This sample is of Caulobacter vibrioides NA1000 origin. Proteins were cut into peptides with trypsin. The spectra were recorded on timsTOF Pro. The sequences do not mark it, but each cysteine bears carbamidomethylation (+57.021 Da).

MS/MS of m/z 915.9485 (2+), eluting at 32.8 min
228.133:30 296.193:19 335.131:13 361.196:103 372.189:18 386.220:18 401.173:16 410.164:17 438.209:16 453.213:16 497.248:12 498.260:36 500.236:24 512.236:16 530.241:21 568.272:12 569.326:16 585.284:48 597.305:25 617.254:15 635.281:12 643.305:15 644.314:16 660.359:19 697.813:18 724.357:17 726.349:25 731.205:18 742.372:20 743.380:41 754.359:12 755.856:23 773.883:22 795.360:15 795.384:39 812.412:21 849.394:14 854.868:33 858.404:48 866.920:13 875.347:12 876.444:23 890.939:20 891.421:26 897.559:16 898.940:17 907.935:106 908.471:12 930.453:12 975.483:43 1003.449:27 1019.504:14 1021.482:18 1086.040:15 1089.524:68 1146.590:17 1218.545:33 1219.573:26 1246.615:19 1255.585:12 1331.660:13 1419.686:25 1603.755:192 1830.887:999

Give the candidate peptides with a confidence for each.
VQGQSLENYNLSHWR
Match probability: 0.99
Runners-up: nothing close

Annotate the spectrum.
y2 = 361.196; y3 = 498.260; y4 = 585.284; y6 = 812.412; y7 = 975.483; y8 = 1089.524; y9 = 1218.545; y10 = 1331.660; y12^2 = 773.883; y13 = 1603.755; b2 = 228.133; b7 = 742.372; b11 = 1246.615; y4-17 = 568.272; y6-17 = 795.384; b7-18 = 724.357; precursor = 1830.887